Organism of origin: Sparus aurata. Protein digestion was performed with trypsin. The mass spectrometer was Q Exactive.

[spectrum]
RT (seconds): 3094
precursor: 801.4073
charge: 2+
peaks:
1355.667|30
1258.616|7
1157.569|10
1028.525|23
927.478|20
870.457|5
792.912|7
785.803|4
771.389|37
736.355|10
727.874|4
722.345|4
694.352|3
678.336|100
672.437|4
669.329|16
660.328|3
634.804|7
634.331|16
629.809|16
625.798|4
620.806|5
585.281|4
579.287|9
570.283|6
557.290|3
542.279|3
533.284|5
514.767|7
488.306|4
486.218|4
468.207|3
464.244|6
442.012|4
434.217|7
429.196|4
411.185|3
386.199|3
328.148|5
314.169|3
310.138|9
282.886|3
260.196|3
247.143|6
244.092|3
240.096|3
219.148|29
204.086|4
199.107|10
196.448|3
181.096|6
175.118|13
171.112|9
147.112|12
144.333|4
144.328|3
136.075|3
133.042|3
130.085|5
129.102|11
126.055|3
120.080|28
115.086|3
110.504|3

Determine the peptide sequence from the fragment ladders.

The neutral mass of the precursor (m/z 801.4073, 2+) is 1600.800 Da.

For the y series, read from the C-terminus and start from water plus a proton (19.018):
y1 175.118: +156.100 = R
y3 434.217: +259.099 = maybe C(+57.02) + V, or M + Q; order not shown
y4 533.284: +99.067 = V
y5 634.331: +101.047 = T
y6 771.389: +137.058 = H
y7 870.457: +99.068 = V
y8 927.478: +57.021 = G
y9 1028.525: +101.047 = T
y10 1157.569: +129.044 = E
y11 1258.616: +101.047 = T
y12 1355.667: +97.051 = P
End of the y ladder to MH+: 246.14 = maybe F + V; order not shown

Together the steps give (246.14 Da)PTETGVHTV(259.099 Da)R, with each open stretch written as its mass.

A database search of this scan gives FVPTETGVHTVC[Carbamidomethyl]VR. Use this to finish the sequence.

246.14: FV, 246.137 by calculation
259.099: C[Carbamidomethyl]V, 259.099 by calculation
Calculated mass 1600.803 Da; observed 1600.800 Da.

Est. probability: 99%
Peak identities:
ion	m/z
y1	175.118
y3	434.217
y4	533.284
y5	634.331
y6	771.389
y7	870.457
y8	927.478
y8^2+	464.244
y9	1028.525
y9^2+	514.767
y10	1157.569
y10^2+	579.287
y11	1258.616
y11^2+	629.809
y12	1355.667
y12^2+	678.336
y13^2+	727.874
b2	247.143
y10-H2O^2+	570.283
y11-H2O^2+	620.806
y12-H2O^2+	669.329
a2	219.148
int(PT-CO)	171.112
int(PT-H2O)	181.096
int(PT)	199.107
int(PTE-H2O)	310.138
int(PTE)	328.148
int(PTET)	429.196
int(PTETG)	486.218
int(PTETGV)	585.281
immonium F	120.080
immonium C(cam)	133.042